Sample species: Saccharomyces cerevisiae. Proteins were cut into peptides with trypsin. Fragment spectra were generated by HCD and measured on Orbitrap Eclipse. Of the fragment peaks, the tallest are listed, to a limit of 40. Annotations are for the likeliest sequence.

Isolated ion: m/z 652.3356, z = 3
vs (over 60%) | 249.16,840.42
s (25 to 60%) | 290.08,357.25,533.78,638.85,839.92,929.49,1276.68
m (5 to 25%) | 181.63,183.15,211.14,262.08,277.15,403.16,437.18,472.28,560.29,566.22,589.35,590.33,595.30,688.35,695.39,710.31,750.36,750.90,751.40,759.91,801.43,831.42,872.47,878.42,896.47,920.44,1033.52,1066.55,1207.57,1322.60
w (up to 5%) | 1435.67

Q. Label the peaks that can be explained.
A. y3 +PIK (357.25), y4 +D (472.28), y6 +TD (688.35), y7 +I (801.43), y8 +A (872.47), y9 +G (929.49), y10 +H (1066.55), y10++ (533.78), y12 +PI (1276.68), y12++ (638.85), y13++ +L (695.39), y14++ +E (759.91), y15++ +C[+57.0215] (839.92), y15+++ (560.29), y16++ +L (896.47), b2 +YL (277.15), b3 +C[+57.0215] (437.18), b4 +E (566.22), y14-H2O++ (750.90), y14-NH3++ (751.40), y15-NH3++ (831.42), a2 (249.16), internal LP-CO (183.15), internal LP (211.14), internal C[+57.0215]E-CO (262.08), internal C[+57.0215]E (290.08), internal LC[+57.0215]E (403.16), internal PIHGAI (589.35), y15++ 13C (840.42)

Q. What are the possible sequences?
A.
  YLC[+57.0215]ELPIHGAITDDPIK - 99%